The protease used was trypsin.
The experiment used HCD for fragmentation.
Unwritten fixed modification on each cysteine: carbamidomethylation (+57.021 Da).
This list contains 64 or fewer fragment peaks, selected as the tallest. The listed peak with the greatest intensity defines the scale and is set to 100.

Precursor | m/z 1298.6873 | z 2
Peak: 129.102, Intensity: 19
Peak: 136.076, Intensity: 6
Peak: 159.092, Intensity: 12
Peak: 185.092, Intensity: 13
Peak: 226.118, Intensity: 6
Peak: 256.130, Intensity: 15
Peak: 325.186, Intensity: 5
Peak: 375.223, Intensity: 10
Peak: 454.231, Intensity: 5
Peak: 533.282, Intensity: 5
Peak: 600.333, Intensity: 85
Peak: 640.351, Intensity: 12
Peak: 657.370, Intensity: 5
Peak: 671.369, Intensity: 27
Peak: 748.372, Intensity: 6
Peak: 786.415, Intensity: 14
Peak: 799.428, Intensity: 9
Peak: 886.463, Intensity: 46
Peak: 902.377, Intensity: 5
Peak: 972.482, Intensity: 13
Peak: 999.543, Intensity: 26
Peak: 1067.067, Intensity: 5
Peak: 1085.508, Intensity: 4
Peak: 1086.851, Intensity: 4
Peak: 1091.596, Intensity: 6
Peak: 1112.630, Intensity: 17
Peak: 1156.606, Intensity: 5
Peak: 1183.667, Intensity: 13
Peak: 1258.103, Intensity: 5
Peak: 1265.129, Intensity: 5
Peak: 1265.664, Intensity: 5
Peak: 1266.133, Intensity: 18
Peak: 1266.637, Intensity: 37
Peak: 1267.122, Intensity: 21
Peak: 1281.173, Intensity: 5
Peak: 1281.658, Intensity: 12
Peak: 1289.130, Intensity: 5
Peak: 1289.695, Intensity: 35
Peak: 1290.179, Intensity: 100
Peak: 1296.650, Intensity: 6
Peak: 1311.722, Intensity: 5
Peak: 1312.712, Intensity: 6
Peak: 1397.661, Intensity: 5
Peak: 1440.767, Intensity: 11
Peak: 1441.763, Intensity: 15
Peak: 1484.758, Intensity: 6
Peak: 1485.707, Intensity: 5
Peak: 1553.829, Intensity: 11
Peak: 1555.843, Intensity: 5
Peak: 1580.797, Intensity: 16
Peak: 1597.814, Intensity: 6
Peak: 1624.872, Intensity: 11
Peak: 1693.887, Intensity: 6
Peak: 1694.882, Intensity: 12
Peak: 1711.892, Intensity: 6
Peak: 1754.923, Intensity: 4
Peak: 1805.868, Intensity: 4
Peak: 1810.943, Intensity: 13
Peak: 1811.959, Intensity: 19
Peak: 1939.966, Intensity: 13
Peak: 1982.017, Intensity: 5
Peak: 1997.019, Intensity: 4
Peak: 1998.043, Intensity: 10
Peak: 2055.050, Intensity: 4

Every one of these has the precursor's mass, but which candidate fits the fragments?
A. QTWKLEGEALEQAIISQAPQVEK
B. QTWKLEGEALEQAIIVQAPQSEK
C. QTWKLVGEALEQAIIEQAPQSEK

A fits best. Matched ions (b and y): 21 for A, 17 for B and 2 for C.

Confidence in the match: firm, 99%
Annotated peaks: y1-H2O 129.102 | immonium W 159.092 | int PQ 226.118 | int PQV 325.186 | y3 375.223 | int PQVE 454.231 | y5 600.333 | b5-NH3 640.351 | b5 657.370 | y6 671.369 | b6 786.415 | y7 799.428 | y8 886.463 | b8 972.482 | y9 999.543 | y10 1112.630 | b10 1156.606 | y11 1183.667 | precursor-H2O++ 1289.695 | precursor-NH3++ 1290.179 | y12 1311.722 | y13 1440.767 | y13 M+1 1441.763 | b13 1484.758 | y14 1553.829 | b14-NH3 1580.797 | b14 1597.814 | y15 1624.872 | b15-NH3 1693.887 | y17 1810.943 | y17 M+1 1811.959 | y18 1939.966 | b18 1997.019